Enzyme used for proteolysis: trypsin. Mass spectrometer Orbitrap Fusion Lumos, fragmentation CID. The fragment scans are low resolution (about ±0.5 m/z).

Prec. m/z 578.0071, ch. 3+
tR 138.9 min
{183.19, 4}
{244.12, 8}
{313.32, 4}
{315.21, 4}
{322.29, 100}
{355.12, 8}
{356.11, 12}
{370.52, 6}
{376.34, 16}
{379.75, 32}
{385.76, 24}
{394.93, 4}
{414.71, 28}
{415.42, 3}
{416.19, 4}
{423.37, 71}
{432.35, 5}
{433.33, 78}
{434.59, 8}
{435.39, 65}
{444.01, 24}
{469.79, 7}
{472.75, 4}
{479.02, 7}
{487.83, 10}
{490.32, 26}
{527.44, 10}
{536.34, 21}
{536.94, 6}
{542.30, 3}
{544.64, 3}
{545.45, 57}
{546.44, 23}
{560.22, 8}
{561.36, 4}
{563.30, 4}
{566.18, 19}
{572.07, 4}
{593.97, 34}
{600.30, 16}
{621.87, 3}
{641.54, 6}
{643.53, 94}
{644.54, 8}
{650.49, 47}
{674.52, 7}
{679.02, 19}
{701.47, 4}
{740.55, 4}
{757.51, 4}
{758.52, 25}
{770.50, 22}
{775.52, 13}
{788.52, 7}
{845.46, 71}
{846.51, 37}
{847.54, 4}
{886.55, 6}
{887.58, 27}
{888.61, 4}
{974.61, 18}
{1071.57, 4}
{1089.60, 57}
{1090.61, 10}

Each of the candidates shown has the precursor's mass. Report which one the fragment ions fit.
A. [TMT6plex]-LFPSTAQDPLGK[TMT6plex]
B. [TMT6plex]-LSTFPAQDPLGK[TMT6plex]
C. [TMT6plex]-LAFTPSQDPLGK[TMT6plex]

A. Counting the matched b and y ions gives 17 for A, 15 for B and 14 for C.

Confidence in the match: almost certain, 99%
Ions assigned:
376.34 → y_1
433.33 → y_2
546.44 → y_3
643.53 → y_4
322.29 → y_4^2
758.52 → y_5
379.75 → y_5^2
886.55 → y_6
444.01 → y_6^2
621.87 → y_10^2
490.32 → b_2
674.52 → b_4
775.52 → b_5
974.61 → b_7
487.83 → b_7^2
1089.60 → b_8
545.45 → b_8^2
593.97 → b_9^2
650.49 → b_10^2
679.02 → b_11^2
740.55 → y_5-H2O
757.51 → b_5-H2O
414.71 → b_6-H2O^2
536.34 → b_8-H2O^2
641.54 → b_10-H2O^2
644.54 → y_4 13C
1090.61 → b_8 13C